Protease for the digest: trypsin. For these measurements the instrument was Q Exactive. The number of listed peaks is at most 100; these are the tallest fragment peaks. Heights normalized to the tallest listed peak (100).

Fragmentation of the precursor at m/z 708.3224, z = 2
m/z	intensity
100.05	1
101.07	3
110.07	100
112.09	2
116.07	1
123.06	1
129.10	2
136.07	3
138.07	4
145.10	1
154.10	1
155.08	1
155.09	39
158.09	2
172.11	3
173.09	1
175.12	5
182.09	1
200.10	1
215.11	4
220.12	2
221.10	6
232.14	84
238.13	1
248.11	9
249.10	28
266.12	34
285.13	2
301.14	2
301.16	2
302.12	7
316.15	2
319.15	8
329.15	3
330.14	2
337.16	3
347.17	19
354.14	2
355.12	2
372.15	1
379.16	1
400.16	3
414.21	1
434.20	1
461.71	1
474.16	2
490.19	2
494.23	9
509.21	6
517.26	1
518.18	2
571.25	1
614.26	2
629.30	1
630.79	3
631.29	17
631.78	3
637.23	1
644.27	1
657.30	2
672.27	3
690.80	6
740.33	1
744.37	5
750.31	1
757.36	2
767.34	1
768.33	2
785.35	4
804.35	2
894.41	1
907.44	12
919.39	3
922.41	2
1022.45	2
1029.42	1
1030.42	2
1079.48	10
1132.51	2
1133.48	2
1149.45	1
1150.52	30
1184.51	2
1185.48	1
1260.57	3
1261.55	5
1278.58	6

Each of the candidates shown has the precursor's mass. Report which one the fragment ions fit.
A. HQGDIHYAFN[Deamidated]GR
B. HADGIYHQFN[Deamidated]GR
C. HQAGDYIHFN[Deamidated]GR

Which one? C, HQAGDYIHFN[Deamidated]GR.

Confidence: 0.99
Annotated peaks: 101.07 (immonium Q); 110.07 (immonium H); 112.09 (immonium R-NH3); 136.07 (immonium Y); 158.09 (y1-NH3); 172.11 (int. QA-CO); 175.12 (y1); 200.10 (int. QA); 215.11 (y2-NH3); 232.14 (y2); 238.13 (a2); 248.11 (b2-H2O); 249.10 (b2-NH3); 266.12 (b2); 285.13 (int. HF); 319.15 (b3-H2O); 329.15 (y3-H2O); 330.14 (y3-NH3); 337.16 (b3); 347.17 (y3); 372.15 (int. QAGD); 400.16 (int. HFN[Deamidated]); 414.21 (int. YIH); 461.71 (b8++); 494.23 (y4); 509.21 (b5); 614.26 (y5-NH3); 630.79 (y11-H2O++); 631.29 (y5); 672.27 (b6); 744.37 (y6); 757.36 (a7); 767.34 (b7-H2O); 768.33 (b7-NH3); 785.35 (b7); 894.41 (a8); 907.44 (y7); 922.41 (b8); 1079.48 (y9); 1132.51 (y10-H2O); 1150.52 (y10); 1184.51 (b10); 1260.57 (y11-H2O); 1261.55 (y11-NH3); 1278.58 (y11)